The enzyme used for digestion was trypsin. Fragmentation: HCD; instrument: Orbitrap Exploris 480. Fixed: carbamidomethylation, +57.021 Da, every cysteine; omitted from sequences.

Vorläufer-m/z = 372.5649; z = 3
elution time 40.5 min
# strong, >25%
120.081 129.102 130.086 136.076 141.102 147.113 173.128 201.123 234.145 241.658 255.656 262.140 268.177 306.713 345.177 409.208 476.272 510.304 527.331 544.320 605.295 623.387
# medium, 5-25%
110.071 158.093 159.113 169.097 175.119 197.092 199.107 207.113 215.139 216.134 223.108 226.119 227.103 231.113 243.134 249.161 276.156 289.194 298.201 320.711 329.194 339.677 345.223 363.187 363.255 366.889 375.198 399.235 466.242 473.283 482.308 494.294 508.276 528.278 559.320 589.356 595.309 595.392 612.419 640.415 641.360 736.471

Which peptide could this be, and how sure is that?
{"KRIEILESK": 0.99}

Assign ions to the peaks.
129.102 y(1)-H2O, 130.086 y(1)-NH3, 147.113 y(1), 216.134 y(2)-H2O, 234.145 y(2), 255.656 b(4)-NH3++, 268.177 b(2)-NH3, 320.711 b(5)++, 345.177 y(3)-H2O, 363.187 y(3), 366.889 precursor-NH3+++, 399.235 int(RIE), 476.272 y(4), 494.294 y(8)++, 510.304 b(4)-NH3, 527.331 b(4), 589.356 y(5), 612.419 a(5), 623.387 b(5)-NH3, 640.415 b(5), 736.471 b(6)-NH3